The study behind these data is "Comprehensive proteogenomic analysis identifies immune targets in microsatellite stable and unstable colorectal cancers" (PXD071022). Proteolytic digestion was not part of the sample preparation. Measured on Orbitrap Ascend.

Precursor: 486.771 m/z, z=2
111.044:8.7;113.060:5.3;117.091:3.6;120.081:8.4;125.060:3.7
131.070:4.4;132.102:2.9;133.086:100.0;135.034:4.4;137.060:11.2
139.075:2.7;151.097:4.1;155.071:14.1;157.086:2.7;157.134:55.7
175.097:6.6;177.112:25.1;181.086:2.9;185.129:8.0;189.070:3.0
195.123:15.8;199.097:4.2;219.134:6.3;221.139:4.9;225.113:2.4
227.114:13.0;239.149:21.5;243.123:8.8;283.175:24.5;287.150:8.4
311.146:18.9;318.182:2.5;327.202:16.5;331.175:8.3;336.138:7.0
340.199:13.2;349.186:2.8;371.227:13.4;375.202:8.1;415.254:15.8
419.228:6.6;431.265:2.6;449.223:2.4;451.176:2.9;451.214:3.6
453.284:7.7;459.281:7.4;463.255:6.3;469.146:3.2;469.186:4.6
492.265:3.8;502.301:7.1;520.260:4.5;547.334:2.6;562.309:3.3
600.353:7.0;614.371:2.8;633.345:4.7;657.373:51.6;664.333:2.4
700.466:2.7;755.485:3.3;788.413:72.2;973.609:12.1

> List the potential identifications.
AIMGFILAH
Match probability: 99%
Lower-ranked matches: none in contention

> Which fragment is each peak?
imm(F) 120.081
a2 157.134
b2 185.129
y2 227.114
GFI internal 318.182
MGF internal 336.138
y3 340.199
GFIL internal 431.265
IMGF internal 449.223
y4 453.284
a5 492.265
b5 520.260
y5 600.353
b6 633.345
y6 657.373
y7 788.413

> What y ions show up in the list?
y2, y3, y4, y5, y6 and y7.

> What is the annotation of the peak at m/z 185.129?
The peak at m/z 185.129 is assigned to b2, which represents the first 2 residues (AI), charge 1+.

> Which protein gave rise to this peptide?
Amine oxidase [flavin-containing] B (MAOB, P27338), residues 339 to 347.

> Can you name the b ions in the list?
b2, b5 and b6.